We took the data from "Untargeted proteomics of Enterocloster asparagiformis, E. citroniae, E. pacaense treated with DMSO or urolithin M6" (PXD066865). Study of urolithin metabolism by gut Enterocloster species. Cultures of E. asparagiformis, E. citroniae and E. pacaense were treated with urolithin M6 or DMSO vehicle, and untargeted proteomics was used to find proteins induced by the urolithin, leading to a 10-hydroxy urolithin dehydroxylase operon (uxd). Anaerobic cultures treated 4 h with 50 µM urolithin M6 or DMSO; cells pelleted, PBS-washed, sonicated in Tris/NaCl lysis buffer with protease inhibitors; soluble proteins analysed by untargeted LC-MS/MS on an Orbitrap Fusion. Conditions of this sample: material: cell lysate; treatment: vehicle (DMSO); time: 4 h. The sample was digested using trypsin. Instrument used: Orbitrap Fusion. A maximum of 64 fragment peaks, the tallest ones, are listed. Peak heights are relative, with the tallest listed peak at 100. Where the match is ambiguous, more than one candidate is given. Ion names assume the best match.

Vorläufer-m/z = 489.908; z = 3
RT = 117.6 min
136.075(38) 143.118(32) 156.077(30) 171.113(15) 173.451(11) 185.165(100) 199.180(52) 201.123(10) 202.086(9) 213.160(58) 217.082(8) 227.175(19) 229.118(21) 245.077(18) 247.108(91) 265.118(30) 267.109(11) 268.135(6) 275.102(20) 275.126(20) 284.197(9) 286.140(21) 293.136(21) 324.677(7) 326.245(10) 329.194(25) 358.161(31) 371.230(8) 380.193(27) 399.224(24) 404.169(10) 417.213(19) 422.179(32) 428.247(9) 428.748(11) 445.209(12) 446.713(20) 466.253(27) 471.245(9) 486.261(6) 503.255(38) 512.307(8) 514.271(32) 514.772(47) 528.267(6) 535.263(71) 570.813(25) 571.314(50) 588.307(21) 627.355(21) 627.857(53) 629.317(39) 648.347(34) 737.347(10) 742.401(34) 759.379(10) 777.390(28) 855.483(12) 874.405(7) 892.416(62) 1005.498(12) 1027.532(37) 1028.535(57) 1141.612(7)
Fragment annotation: 156.077 (y1+); 293.136 (y2+); 422.179 (y3+); 535.263 (y4+); 268.135 (y4++); 648.347 (y5+); 324.677 (y5++); 777.390 (y6+); 892.416 (y7+); 446.713 (y7++); 1005.498 (y8+); 503.255 (y8++); 588.307 (y10++); 275.126 (y2-H2O+); 404.169 (y3-H2O+); 759.379 (y6-H2O+); 380.193 (y6-H2O++); 874.405 (y7-H2O+); 275.102 (b2-H2O+); 445.209 (b4-H2O+); 1028.535 (b9-H2O+); 265.118 (a2+); 284.197 (int. GLI); 358.161 (int. IDE); 399.224 (int. GLID); 471.245 (int. LIDE); 136.075 (immonium Y)
Proposed peptide: EYGLIDEIIEHH (prob. 99%)
Modified residues: none; Molecular formula: C66H98N16O22; Theoretical neutral mass: 1466.7042 Da; Explained intensity: 41%; Backbone bonds with an ion: 9 of 11; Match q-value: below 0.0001; Species: Enterocloster citroniae; Neutral mass: 1466.702 Da; Stretches of unproven order: E1-Y2, G3-L4
Probable second peptide in the scan: LVLLGDILYHGPR, 3+, precursor 489.29. Ions: 213.160 (b2+); 326.245 (b3+); 329.194 (y3+); 466.253 (y4+); 629.317 (y5+); 742.401 (y6+); 855.483 (y7+); 1027.532 (y9+)